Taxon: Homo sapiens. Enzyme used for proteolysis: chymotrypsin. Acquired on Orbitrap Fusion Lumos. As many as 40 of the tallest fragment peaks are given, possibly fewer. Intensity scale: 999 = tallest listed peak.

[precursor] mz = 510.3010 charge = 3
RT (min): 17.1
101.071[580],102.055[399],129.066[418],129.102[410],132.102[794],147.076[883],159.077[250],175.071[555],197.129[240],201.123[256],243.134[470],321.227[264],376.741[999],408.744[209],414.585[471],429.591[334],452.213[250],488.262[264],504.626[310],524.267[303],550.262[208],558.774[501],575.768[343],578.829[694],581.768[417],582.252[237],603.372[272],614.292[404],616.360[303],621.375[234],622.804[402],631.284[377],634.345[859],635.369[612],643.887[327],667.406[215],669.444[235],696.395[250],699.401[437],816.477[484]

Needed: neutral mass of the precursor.
From (m/z − 1.00728) × 3 we get 1527.881 Da.

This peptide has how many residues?
Number of residues: 13.

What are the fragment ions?
101.071	Q immonium
132.102	y1
243.134	y2-17
408.744	b7^2
488.262	y4
504.626	prec-17^3
578.829	b10^2
616.360	y5
635.369	b11^2
669.444	b6
696.395	y6-17
699.401	b12^2
816.477	b7

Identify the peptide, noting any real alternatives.
AKRVTIM[Oxidation]PKDIQL
Posterior probability: 99%
Other contenders: none

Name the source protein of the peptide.
Histone H3.3 (H3-3A, P84243), residues 115 to 127 (not unique: other genes encoding it, 5).

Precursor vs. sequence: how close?
From the calculated m/z, 510.3008, an error of +0.3 ppm follows.

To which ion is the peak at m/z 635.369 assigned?
The signal at m/z 635.369 is annotated b11^2: the first 11 residues (AKRVTIMPKDI), charge 2+.